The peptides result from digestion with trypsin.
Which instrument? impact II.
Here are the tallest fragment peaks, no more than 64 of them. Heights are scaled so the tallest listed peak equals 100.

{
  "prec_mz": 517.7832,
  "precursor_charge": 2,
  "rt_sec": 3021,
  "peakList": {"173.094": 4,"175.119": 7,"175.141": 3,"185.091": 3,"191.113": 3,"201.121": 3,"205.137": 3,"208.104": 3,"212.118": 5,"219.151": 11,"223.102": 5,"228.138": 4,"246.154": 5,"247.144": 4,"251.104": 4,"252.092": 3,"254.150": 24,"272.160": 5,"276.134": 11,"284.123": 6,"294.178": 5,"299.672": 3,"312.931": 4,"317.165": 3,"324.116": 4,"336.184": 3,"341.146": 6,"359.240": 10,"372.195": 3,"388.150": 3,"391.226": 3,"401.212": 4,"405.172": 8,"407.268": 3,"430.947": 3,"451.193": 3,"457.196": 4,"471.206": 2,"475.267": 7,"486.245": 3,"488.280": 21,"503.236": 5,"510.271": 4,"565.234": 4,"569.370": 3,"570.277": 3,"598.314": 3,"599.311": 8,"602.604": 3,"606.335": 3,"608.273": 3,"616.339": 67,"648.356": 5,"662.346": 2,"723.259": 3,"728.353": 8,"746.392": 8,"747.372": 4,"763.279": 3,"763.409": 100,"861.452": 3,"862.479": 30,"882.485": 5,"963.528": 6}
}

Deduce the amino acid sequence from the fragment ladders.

For the precursor at m/z 517.7832 in charge state 2+, the neutral mass is 1033.552 Da.

The y series goes from the C-terminus, and its starting value is water plus a proton (19.018):
y1 175.119: +156.101 = R
y2 246.154: +71.035 = A
y3 359.240: +113.086 = L/I
y4 488.280: +129.040 = E
y5 616.339: +128.059 = Q
y6 763.409: +147.070 = F
y7 862.479: +99.070 = V
y8 963.528: +101.049 = T
From the final y ion to the whole peptide (MH+): 71.03 = A

b series | from N-terminus | start H+ (1.007):
b2 173.094: +172.087 = a gap that fits A + T (order open)
b3 272.160: +99.066 = V

The spectrum matches ATVFQELAR, whose calculated mass is 1033.556 Da. Note that the steps do not separate L from I.

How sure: 0.99
Fragment assignments:
b2: 173.094
y1: 175.119
int. VF-CO: 219.151
y2: 246.154
int. VF: 247.144
b3-H2O: 254.150
b3: 272.160
int. FQ: 276.134
y5-H2O^2: 299.672
y3: 359.240
y4: 488.280
y5-NH3: 599.311
y5: 616.339
y6-NH3: 746.392
y6: 763.409
y7: 862.479
y8: 963.528